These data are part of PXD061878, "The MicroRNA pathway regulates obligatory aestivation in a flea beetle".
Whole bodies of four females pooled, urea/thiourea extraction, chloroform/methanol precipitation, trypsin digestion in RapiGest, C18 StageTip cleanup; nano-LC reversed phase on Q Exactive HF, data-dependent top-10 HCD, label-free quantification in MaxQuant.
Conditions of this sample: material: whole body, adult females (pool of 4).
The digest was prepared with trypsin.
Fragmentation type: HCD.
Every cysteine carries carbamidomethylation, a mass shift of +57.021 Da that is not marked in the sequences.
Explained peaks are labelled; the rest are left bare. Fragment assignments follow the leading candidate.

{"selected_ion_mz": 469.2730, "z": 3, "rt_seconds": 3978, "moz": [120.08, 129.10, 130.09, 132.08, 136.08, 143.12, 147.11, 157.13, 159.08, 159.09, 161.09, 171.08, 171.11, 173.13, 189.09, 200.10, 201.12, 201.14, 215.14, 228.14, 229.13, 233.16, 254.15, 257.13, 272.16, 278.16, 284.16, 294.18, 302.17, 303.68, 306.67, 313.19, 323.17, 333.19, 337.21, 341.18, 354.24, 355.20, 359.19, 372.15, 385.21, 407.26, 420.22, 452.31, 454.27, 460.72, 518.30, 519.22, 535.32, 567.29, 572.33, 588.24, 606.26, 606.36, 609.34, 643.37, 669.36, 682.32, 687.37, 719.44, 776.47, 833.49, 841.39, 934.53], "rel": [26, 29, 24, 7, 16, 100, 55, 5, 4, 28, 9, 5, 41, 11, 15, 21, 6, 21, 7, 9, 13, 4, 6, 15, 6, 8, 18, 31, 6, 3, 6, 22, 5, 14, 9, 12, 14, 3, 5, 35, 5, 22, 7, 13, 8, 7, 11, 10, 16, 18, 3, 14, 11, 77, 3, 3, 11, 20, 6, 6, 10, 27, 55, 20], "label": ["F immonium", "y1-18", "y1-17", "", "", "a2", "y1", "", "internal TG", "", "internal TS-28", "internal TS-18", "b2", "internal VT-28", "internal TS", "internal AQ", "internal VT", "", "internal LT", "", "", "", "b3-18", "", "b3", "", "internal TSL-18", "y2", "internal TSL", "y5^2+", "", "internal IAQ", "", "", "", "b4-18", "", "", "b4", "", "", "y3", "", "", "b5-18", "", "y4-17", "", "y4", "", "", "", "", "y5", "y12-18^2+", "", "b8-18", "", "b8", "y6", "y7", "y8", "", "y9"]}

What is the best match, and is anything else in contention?
AVTSLTGGIAQLFK [very high]

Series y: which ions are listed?
y1, y2, y3, y4, y5, y6, y7, y8 and y9.

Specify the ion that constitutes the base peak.
Peak at m/z 143.12, assigned a2: the first 2 residues (AV), charge 1+, minus CO.

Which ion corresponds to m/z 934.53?
Ion y9 is the peak at m/z 934.53: the last 9 residues (TGGIAQLFK), charge 1+.

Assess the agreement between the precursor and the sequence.
-0.4 ppm, based on a calculated m/z of 469.2732.